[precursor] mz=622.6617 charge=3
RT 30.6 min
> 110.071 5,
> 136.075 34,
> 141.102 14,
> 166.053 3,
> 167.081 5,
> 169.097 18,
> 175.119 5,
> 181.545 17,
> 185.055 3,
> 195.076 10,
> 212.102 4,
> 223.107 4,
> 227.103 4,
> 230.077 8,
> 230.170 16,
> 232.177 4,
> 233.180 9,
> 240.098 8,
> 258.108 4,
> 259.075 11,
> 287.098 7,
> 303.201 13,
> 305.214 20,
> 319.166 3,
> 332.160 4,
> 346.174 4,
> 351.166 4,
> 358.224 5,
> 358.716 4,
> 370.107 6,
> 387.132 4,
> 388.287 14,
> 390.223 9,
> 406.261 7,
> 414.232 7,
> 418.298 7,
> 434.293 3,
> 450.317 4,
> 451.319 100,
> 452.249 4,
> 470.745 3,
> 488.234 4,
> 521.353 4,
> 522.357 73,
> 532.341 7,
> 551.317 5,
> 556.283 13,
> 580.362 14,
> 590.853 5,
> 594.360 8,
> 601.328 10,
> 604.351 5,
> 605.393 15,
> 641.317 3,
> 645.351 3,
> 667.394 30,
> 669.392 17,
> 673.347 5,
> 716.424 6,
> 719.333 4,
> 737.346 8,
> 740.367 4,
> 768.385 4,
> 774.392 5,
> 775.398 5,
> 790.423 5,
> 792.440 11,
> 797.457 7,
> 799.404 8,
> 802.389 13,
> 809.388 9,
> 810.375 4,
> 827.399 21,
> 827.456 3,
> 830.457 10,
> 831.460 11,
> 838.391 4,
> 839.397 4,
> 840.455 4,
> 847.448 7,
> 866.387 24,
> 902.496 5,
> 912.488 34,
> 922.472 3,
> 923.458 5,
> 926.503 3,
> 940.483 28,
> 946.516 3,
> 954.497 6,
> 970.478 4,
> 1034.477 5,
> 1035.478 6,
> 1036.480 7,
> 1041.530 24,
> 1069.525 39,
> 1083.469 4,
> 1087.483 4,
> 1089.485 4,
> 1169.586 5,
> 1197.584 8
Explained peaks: 451.319 [y1 +K[TMTpro]] | 522.357 [y2 +A] | 669.392 [y3 +M[Oxidation]] | 797.457 [y4 +Q] | 230.077 [b2 +DN] | 287.098 [b3 +G] | 556.283 [b5 +IR] | 740.367 [b7 +PS] | 827.399 [b8 +S] | 940.483 [b9 +L] | 470.745 [b9++] | 1069.525 [b10 +E] | 1197.584 [b11 +Q] | 434.293 [y1-NH3] | 605.393 [y3-CH4SO] | 809.388 [b8-H2O] | 810.375 [b8-NH3] | 922.472 [b9-H2O] | 923.458 [b9-NH3] | 799.404 [a8] | 912.488 [a9] | 1041.530 [a10] | 1169.586 [a11] | 601.328 [p-CH4SO+++] | 305.214 [whole tag]
Assignment: DNGIRPSSLEQM[Oxidation]AK[TMTpro]
Est. probability: 99%
Molecular formula: C71[13C]7H133N21[15N]2O27S | Backbone bonds with an ion: 10 of 13 | Source protein: Trifunctional enzyme subunit beta, mitochondrial (Hadhb, Q99JY0) | Order taken from the database: D1-N2, I4-R5, P6-S7

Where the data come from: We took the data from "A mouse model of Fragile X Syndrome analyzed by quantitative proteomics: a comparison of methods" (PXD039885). Biological source: Mus musculus. Sample details: material: cerebellum; tmt mix: wild type and Fmr1 knockout. Digestion protease: trypsin. Acquisition details: instrument Orbitrap Eclipse, fragmentation HCD.